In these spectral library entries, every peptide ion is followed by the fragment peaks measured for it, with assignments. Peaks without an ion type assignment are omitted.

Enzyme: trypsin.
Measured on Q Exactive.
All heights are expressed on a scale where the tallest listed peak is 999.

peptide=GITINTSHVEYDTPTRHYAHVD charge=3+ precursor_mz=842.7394
110.071	901 [H immonium]
143.117	999 [a2]
171.112	536 [b2]
181.108	59 [int(AH-CO)]
187.143	361 [int(IT-CO)]
209.104	76 [int(AH)]
209.140	101 [int(HV-CO)]
215.139	112 [int(IT)]
233.113	97 [y2]
237.135	104 [int(HV)]
254.150	197 [b3-H2O]
272.160	150 [b3]
367.233	130 [b4-H2O]
370.172	296 [y3]
440.188	52 [int(NTSH)]
441.208	117 [y4]
598.794	243 [y10^2]
920.418	86 [y15^2]
923.495	72 [b9]
955.425	50 [y16-NH3^2]
1005.453	56 [y17-H2O^2]
1014.464	62 [y17^2]
1062.973	76 [y18-NH3^2]
1071.486	200 [y18^2]
1079.017	89 [b19^2]
1095.532	120 [y9]
1128.033	57 [y19^2]
1178.552	79 [y20^2]
1196.574	116 [y10]
1330.616	122 [b12]
1603.711	66 [y13]
Confidence in the match: confident